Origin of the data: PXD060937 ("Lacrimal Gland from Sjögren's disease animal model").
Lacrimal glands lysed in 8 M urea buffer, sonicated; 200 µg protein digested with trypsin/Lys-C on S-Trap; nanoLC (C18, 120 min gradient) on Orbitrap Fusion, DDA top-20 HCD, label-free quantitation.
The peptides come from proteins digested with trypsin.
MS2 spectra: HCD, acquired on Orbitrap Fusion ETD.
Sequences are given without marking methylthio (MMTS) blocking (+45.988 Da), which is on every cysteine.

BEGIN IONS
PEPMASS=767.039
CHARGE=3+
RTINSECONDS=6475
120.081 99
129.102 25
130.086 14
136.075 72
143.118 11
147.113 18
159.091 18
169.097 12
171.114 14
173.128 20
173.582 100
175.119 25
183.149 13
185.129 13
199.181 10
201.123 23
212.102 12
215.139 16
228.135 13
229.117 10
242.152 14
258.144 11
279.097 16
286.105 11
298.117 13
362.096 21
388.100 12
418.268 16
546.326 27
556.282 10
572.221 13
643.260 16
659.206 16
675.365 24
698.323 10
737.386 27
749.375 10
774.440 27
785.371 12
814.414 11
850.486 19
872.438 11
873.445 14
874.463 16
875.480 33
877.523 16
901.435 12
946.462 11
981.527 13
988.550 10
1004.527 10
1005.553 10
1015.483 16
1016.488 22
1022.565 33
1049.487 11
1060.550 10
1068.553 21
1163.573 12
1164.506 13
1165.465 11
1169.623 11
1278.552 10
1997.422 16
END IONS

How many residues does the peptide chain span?
Peptide length = 21 residues.

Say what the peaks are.
147.113: y1
418.268: y4
546.326: y6
675.365: y7
774.440: y8
875.480: y9
1022.565: y10
212.102: b2
737.386: b7
1015.483: b9
129.102: y1-H2O
130.086: y1-NH3
201.123: y4-NH3++
1004.527: y10-H2O
242.152: internal AGL
120.081: immonium F
136.075: immonium Y

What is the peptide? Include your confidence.
NPLSDPLYDCIFTVEGAGLTK
Est. probability: 99%
Close rivals: none

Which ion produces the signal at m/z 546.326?
The peak at m/z 546.326 is assigned to y6, which represents the last 6 residues (GAGLTK), charge 1+.